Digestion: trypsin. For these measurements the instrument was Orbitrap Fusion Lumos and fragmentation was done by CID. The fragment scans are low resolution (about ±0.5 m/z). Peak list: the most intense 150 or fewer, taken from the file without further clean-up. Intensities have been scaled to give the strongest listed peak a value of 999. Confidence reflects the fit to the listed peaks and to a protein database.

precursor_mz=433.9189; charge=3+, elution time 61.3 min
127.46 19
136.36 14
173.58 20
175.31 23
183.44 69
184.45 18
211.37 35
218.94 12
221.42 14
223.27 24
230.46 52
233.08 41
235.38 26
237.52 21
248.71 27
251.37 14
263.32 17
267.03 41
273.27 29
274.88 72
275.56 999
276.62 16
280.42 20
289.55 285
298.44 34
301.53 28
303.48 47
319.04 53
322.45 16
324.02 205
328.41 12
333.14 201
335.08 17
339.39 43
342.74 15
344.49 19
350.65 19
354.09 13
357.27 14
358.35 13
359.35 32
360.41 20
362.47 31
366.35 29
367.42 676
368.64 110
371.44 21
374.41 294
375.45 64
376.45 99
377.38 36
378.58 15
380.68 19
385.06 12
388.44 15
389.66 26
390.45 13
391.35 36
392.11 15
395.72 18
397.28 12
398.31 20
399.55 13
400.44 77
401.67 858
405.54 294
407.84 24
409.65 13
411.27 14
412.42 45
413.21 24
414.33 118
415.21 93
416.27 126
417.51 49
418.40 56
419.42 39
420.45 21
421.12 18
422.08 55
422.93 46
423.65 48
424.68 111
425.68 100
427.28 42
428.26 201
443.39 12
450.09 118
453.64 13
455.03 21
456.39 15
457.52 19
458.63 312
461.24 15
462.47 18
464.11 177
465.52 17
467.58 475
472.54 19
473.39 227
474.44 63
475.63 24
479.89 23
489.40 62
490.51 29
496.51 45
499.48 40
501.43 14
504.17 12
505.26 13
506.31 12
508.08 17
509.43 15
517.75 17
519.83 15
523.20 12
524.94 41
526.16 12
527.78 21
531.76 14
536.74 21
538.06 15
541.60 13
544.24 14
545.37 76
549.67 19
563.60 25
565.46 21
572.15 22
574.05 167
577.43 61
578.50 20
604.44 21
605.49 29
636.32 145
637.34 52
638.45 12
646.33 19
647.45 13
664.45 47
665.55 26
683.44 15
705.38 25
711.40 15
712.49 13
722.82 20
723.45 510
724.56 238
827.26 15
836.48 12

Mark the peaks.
[(175.31, "y1 +R"), (374.41, "y3 +AQ"), (473.39, "y4 +V"), (636.32, "y5 +Y"), (723.45, "y6 +S"), (467.58, "y8(2+) +PL"), (367.42, "b1 +(tmt)-H"), (577.43, "b3 +PL"), (289.55, "b3(2+)"), (664.45, "b4 +S"), (333.14, "b4(2+)"), (414.33, "b5(2+) +Y"), (464.11, "b6(2+) +V"), (324.02, "b4-H2O(2+)"), (405.54, "b5-H2O(2+)"), (428.26, "p-H2O(3+)"), (375.45, "y3+i"), (474.44, "y4+i"), (578.50, "b3+i"), (637.34, "y5+i"), (665.55, "b4+i"), (724.56, "y6+i")]

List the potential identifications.
(tmt)-HPLSYVAQR
Probability correct: 98%
Alternatives: n/a

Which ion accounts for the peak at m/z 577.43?
The ion at m/z 577.43 is b3, corresponding to the first 3 residues (HPL), charge 1+.

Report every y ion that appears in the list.
y1, y3, y4, y5, y6 and y8.

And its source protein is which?
V-type immunoglobulin domain-containing suppressor of T-cell activation (VSIR, Q9H7M9), residues 261 to 269.

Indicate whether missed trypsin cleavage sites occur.
No missed cleavages.